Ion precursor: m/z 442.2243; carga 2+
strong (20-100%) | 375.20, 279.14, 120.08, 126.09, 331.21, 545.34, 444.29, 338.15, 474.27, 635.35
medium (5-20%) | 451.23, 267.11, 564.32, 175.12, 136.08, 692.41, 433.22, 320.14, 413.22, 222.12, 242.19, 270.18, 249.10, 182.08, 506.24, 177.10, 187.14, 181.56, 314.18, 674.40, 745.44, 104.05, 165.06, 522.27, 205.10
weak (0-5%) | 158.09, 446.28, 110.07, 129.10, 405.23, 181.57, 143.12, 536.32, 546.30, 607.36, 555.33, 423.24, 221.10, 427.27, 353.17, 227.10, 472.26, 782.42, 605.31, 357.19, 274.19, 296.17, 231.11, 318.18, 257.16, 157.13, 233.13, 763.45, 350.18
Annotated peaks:
mz,ion
182.08,y1 +Y
279.14,y2 +P
205.10,b2 +GF
375.20,b3 +K[Acetyl]
474.27,b4 +V
605.31,b5 +M
357.19,b3-H2O
177.10,a2
446.28,a4
433.22,prec-H2O^2
104.05,imm. M
120.08,imm. F
126.09,imm. K(ac)-NH3
136.08,imm. Y
143.12,imm. K(ac)
Sequences that fit:
- GFK[Acetyl]VMPY: almost certain
Mods: acetylation on K3 | Molecular formula: C43H62N8O10S | Calculated monoisotopic mass: 882.4310 Da | Error: +3.5 ppm | Intensity explained: 46% | Bond coverage: 5 of 6 | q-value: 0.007 | Termini: one end was not made by the enzyme | Order taken from the database: G1-F2

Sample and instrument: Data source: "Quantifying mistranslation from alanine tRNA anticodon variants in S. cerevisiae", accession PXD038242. The origin of the sample is Saccharomyces cerevisiae. Experimental condition: material: cells; medium: medium lacking leucine and uracil. The sample was digested using trypsin. MS instrument: Orbitrap Eclipse | fragmentation: HCD.